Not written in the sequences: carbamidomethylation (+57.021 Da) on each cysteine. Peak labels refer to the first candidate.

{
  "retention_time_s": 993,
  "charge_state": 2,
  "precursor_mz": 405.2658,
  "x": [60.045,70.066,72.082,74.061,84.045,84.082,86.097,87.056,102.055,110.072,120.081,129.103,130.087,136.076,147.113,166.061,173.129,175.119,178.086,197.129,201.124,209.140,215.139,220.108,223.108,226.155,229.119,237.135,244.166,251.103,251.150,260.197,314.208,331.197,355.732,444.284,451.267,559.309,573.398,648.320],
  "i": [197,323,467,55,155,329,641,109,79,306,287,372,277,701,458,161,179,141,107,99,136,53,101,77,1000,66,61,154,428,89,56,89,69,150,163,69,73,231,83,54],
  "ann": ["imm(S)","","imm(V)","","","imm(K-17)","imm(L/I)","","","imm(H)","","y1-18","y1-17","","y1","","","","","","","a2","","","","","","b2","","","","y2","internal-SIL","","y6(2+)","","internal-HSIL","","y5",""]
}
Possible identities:
#1 VHSILIK [0.98]
PTMs: none
Formula: C38H68N10O9
Calculated mass: 808.5171 Da
Matched intensity: 43%
Bonds covered: 4 of 6
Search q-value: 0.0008

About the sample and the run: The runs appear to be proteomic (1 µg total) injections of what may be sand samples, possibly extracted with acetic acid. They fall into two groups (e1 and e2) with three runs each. Proteolysis: trypsin. Fragmentation mode: HCD.